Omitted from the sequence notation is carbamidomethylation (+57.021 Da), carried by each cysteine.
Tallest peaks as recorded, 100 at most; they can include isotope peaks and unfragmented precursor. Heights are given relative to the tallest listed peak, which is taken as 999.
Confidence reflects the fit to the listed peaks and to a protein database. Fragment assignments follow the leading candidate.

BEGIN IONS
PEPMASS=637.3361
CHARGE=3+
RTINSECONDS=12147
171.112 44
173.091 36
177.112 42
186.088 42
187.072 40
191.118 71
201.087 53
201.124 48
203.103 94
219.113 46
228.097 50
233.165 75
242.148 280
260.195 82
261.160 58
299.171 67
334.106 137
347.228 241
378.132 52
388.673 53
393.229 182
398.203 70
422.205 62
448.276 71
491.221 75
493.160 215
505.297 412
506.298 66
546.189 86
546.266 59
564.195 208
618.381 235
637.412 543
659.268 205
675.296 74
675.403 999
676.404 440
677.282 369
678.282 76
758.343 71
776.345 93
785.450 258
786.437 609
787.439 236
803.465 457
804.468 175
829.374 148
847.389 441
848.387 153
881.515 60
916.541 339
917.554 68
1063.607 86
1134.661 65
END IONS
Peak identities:
171.11,VA internal
186.09,QG internal
187.07,DA internal
191.12,AF-CO internal
201.12,SI internal
203.10,a2+
219.11,AF internal
233.17,FL-CO internal
242.15,LQ internal
260.20,y2+
261.16,FL internal
299.17,LQG internal
334.11,M(ox)DA internal
347.23,y3+
378.13,b3+
393.23,y8-H2O++
448.28,y4+
493.16,b4+
505.30,y5+
506.30,y5+ isotope
546.19,b5-H2O+
564.20,b5+
618.38,y6+
659.27,b6-H2O+
675.40,y7+
676.40,y7+ isotope
677.28,b6+
678.28,b6+ isotope
758.34,b7-H2O+
776.35,b7+
785.45,y8-H2O+
786.44,y8-NH3+
787.44,y8-NH3+ isotope
803.47,y8+
804.47,y8+ isotope
829.37,b8-H2O+
847.39,b8+
848.39,b8+ isotope
916.54,y9+
1063.61,y10+
1134.66,y11+
Putative IDs:
1. TEM(ox)DALVAFLQGLGTSIK [confident]
Calculated monoisotopic mass: 1908.9867 Da; Share of listed intensity explained: 87%; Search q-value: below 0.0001

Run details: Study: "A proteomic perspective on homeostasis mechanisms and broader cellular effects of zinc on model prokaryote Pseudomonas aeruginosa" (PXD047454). The material is from Pseudomonas aeruginosa PAO1. The sample was digested using trypsin. The instrument used was Q Exactive.